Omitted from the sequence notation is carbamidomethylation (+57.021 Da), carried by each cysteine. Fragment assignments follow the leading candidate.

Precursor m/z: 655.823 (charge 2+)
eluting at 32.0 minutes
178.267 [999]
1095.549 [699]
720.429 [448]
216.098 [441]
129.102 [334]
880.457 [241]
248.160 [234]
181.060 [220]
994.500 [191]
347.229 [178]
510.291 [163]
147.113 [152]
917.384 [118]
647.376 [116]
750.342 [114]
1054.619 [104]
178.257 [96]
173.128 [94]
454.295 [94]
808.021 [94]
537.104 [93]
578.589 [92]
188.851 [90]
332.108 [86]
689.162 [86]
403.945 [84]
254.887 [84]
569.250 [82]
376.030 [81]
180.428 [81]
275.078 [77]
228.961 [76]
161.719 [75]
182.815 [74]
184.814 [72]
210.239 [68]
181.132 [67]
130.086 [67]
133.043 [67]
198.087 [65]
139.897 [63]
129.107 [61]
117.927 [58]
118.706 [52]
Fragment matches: 147.113 = y1; 248.160 = y2; 347.229 = y3; 510.291 = y4; 720.429 = y6; 880.457 = y7; 994.500 = y8; 1095.549 = y9; 216.098 = b2; 129.102 = y1-18; 130.086 = y1-17; 198.087 = b2-18; 275.078 = internal-NC; 133.043 = immonium C(cam)
Candidate sequences: {"SQTNCPLYVTK": "99%"}
PTMs: only the fixed ones; Theoretical neutral mass: 1309.6336 Da; Protein match: Dihydropyrimidinase like 3 (DPYSL3, A0A096N832); Precursor neutral mass: 1309.631 Da; Termini: one end was not made by the enzyme; Residues the ladder does not order: S1-Q2, P6-L7

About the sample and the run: Recorded for this sample: organism: Papio (baboon). The proteins underwent trypsin digestion. Mass spectrometer Orbitrap Fusion Lumos, fragmentation HCD.